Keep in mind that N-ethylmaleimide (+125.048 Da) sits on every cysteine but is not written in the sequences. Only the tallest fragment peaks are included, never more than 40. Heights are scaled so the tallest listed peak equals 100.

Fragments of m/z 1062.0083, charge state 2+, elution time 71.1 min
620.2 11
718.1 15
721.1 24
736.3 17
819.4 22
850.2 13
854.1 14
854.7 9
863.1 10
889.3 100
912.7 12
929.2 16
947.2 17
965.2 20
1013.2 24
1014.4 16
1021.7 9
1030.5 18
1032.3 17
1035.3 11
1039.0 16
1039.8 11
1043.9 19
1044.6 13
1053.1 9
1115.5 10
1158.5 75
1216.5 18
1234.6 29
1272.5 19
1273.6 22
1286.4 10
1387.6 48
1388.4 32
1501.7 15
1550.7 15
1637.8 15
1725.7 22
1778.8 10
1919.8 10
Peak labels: no assignments
Peptide call: no peptide assigned

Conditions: The sample was digested using trypsin. How were the spectra acquired? On Orbitrap Fusion Lumos, using CID. Fragment masses are of low resolution, good to about 0.5 m/z.